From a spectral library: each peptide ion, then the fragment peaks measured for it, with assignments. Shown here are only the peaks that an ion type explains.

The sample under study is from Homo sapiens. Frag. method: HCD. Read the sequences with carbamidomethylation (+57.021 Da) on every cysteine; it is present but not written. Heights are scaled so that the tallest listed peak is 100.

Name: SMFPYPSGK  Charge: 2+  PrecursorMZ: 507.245
120.081 / 69 [Imm-F]
129.103 / 9 [y1-H2O]
130.087 / 4 [y1-NH3]
136.076 / 10 [Imm-Y]
147.113 / 4 [y1]
191.086 / 58 [a2]
204.135 / 7 [y2]
217.134 / 4 [internal FP-CO]
219.081 / 38 [b2]
233.129 / 8 [internal PY-CO]
245.129 / 4 [internal FP]
261.124 / 7 [internal PY]
291.167 / 7 [y3]
324.672 / 15 [y6^2]
370.210 / 9 [y4-H2O]
388.220 / 100 [y4]
398.207 / 5 [y7^2]
408.195 / 3 [internal FPY]
533.273 / 3 [y5-H2O]
551.284 / 19 [y5]
630.327 / 3 [y6-H2O]
648.338 / 51 [y6]
777.396 / 2 [y7-H2O]
795.407 / 21 [y7]
Chance of being right: 99%

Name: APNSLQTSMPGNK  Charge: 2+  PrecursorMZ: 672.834
129.103 / 8 [y1-H2O]
141.103 / 15 [a2]
169.097 / 7 [b2]
370.172 / 18 [b4]
415.230 / 100 [y4]
465.247 / 18 [b5-H2O]
483.260 / 24 [b5]
546.274 / 7 [y5]
611.320 / 21 [b6]
633.306 / 20 [y6]
637.313 / 61 [y12^2]
663.817 / 35 [p-H2O^2]
664.323 / 62 [p-NH3^2]
734.354 / 29 [y7]
845.388 / 7 [y8-NH3]
862.410 / 58 [y8]
912.425 / 15 [b9-H2O]
930.438 / 21 [b9]
975.491 / 19 [y9]
1062.533 / 20 [y10]
1176.573 / 18 [y11]
Chance of being right: 99%

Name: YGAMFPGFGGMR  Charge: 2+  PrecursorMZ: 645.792
120.081 / 3 [Imm-F]
136.076 / 7 [Imm-Y]
221.092 / 13 [b2]
292.129 / 20 [b3]
361.179 / 2 [y7^2]
395.175 / 2 [a4]
407.176 / 7 [internal GAMF]
420.203 / 2 [y4]
423.171 / 7 [b4]
434.712 / 9 [y8^2]
542.245 / 12 [a5]
570.236 / 11 [b5]
624.294 / 3 [y6]
636.783 / 2 [p-H2O^2]
721.347 / 100 [y7]
868.412 / 25 [y8]
999.452 / 9 [y9]
1127.518 / 6 [y11]
Chance of being right: 99%

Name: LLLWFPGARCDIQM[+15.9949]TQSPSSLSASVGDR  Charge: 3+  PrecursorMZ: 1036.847
101.072 / 10 [Imm-Q]
175.120 / 19 [y1]
347.169 / 35 [y3]
357.178 / 26 [internal DIQ]
377.151 / 9 [internal QM[+15.9949]T]
446.237 / 9 [y4]
504.214 / 23 [internal DIQM[+15.9949]]
533.271 / 20 [y5]
604.310 / 9 [y6]
691.341 / 32 [y7]
824.887 / 11 [y16-H2O^2]
833.893 / 11 [y16^2]
891.460 / 9 [y9]
947.950 / 9 [y18^2]
1075.543 / 100 [y11]
1162.575 / 65 [y12]
1273.608 / 9 [y13-NH3]
1290.632 / 24 [y13]
1391.685 / 28 [y14]
1538.726 / 11 [y15]
Chance of being right: 99%